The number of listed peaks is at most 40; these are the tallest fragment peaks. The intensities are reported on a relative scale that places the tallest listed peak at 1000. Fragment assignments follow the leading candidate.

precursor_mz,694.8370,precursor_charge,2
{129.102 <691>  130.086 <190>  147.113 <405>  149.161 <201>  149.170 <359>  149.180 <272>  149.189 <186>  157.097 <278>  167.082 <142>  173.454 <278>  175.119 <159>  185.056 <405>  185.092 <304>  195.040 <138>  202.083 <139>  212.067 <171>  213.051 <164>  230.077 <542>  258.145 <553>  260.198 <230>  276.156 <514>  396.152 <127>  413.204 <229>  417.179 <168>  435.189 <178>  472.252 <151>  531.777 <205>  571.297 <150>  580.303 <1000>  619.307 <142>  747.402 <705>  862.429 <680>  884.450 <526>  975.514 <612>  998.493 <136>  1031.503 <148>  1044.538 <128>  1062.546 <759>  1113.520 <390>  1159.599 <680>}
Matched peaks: y1 +K = 147.113; y2 +E = 276.156; y6 = 747.402; y7 +D = 862.429; y8 +L = 975.514; y9 +S = 1062.546; y9²⁺ = 531.777; y10 +P = 1159.599; y10²⁺ = 580.303; b2 +DN = 230.077; b9 = 998.493; b10 +D = 1113.520; y1-H2O = 129.102; y1-NH3 = 130.086; y2-H2O = 258.145; y9-H2O = 1044.538; y10-H2O²⁺ = 571.297; b2-H2O = 212.067; b2-NH3 = 213.051; b4-H2O = 396.152; a2 = 202.083; internal PS-CO = 157.097; internal PS-H2O = 167.082; internal PS = 185.092; internal PSLD = 413.204; internal LDSR = 472.252
Peptide: DNPSLDSRLDEK, probability 99%
Modified residues: none; Theoretical neutral mass: 1387.6579 Da; Share of listed intensity explained: 75%; Backbone bonds with an ion: 8 of 11

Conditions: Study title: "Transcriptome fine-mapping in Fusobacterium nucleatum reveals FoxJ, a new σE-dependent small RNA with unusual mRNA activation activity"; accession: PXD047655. Organism(s): Fusobacterium nucleatum subsp. nucleatum ATCC 23726. The sample: strain: ATCC 23726; material: cells; genome: NZ_CP028109.1. The sample was digested using trypsin. The peptide ions were fragmented by HCD; the mass spectrometer was Orbitrap Fusion.